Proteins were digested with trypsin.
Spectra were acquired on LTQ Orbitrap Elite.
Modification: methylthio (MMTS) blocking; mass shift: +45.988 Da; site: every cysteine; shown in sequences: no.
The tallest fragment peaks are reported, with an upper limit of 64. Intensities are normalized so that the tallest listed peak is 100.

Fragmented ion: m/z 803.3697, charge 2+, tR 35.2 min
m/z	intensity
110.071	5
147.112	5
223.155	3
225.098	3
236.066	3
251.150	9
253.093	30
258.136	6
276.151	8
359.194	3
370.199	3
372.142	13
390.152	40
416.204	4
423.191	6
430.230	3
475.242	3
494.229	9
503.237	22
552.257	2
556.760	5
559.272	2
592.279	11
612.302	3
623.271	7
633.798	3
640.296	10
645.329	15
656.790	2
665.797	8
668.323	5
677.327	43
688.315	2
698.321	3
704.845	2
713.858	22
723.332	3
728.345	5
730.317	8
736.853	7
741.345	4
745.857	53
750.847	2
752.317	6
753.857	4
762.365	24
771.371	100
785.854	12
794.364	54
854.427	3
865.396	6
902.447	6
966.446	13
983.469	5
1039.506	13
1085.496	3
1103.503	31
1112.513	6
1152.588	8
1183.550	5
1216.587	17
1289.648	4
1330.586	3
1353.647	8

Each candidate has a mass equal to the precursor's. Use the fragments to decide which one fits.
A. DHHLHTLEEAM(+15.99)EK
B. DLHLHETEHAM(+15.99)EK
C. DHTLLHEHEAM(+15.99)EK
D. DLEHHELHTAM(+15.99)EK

Chosen: A (DHHLHTLEEAM(+15.99)EK).

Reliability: high, 99%
What each peak is:
m/z 110.071: H immonium
m/z 147.112: y1+
m/z 223.155: internal HL-CO
m/z 225.098: a2+
m/z 251.150: internal HL
m/z 253.093: b2+
m/z 359.194: y3-CH4SO+
m/z 372.142: b3-H2O+
m/z 390.152: b3+
m/z 423.191: y3+
m/z 430.230: y4-CH4SO+
m/z 475.242: a4+
m/z 494.229: y4+
m/z 503.237: b4+
m/z 552.257: y9++
m/z 556.760: b9++
m/z 559.272: y5-CH4SO+
m/z 592.279: b10++
m/z 612.302: a5+
m/z 623.271: y5+
m/z 640.296: b5+
m/z 645.329: y11-CH4SO++
m/z 656.790: b11-H2O++
m/z 665.797: b11++
m/z 668.323: y11-H2O++
m/z 677.327: y11++
m/z 688.315: y6-CH4SO+
m/z 713.858: y12-CH4SO++
m/z 723.332: b6-H2O+
m/z 730.317: b12++
m/z 736.853: y12-H2O++
m/z 741.345: b6+
m/z 745.857: y12++
m/z 752.317: y6+
m/z 771.371: prec-CH4SO++
m/z 794.364: prec-H2O++
m/z 854.427: b7+
m/z 865.396: y7+
m/z 902.447: y8-CH4SO+
m/z 966.446: y8+
m/z 983.469: b8+
m/z 1039.506: y9-CH4SO+
m/z 1085.496: y9-H2O+
m/z 1103.503: y9+
m/z 1112.513: b9+
m/z 1152.588: y10-CH4SO+
m/z 1183.550: b10+
m/z 1216.587: y10+
m/z 1289.648: y11-CH4SO+
m/z 1330.586: b11+
m/z 1353.647: y11+